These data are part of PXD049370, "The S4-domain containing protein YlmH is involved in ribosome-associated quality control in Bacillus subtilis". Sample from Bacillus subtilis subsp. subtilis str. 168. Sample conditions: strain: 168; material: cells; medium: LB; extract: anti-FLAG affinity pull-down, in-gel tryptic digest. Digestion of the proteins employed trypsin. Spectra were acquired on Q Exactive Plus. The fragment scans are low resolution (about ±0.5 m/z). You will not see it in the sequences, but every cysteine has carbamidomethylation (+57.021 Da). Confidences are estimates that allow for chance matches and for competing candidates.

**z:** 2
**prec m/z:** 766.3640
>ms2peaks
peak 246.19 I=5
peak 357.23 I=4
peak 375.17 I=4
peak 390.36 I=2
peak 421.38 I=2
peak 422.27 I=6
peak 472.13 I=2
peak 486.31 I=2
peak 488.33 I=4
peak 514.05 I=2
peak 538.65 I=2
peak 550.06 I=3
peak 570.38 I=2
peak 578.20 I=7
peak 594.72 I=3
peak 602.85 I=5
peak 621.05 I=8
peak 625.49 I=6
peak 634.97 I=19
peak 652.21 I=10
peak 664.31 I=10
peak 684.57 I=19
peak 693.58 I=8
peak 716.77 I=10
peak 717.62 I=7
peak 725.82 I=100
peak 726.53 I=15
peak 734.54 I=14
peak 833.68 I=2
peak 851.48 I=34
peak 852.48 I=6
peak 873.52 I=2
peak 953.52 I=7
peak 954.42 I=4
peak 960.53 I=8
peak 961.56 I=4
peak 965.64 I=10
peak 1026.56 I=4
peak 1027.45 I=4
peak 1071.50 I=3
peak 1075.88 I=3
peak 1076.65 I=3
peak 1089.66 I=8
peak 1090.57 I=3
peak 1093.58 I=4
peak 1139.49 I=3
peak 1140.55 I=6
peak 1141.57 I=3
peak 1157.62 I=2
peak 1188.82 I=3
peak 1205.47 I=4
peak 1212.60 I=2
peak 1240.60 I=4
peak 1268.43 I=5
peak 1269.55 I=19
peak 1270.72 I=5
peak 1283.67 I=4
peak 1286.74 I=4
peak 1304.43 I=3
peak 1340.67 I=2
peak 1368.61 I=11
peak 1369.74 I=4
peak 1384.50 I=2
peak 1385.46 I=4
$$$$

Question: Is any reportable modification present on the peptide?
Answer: Yes. Modification(s): oxidation on M3.

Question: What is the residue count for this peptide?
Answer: Residue count: 12.

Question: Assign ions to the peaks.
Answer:
  246.19 y(2)
  375.17 y(3)
  488.33 y(4)
  625.49 y(5)
  851.48 y(7)
  965.64 y(8)
  1093.58 y(9)
  1240.60 y(10)
  621.05 y(10)^2+
  1157.62 b(9)
  1286.74 b(10)
  357.23 y(3)-H2O
  833.68 y(7)-H2O
  1076.65 y(9)-NH3
  421.38 b(3)-H2O
  422.27 b(3)-NH3
  664.31 b(5)-NH3
  1026.56 b(8)-H2O
  1139.49 b(9)-H2O
  1140.55 b(9)-NH3
  1269.55 b(10)-NH3
  634.97 b(10)-H2O^2+
  1368.61 b(11)-NH3
  684.57 b(11)-H2O^2+
  693.58 b(11)^2+ or y(11)-H2O^2+
  852.48 y(7) isotope
  1141.57 b(9)-NH3 isotope
  1270.72 b(10)-NH3 isotope
  1369.74 b(11)-NH3 isotope

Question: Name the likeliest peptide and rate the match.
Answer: QYM(+15.99)QNPEHIEVK (99%)

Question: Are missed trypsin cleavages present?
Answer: Count: 0.

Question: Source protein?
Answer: ATP-dependent RNA helicase DbpA (dbpA, P42305), residues 195 to 206.

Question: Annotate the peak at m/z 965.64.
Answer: m/z 965.64 is labelled y(8), which refers to the last 8 residues (NPEHIEVK), charge 1+.

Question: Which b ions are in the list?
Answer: b9 and b10.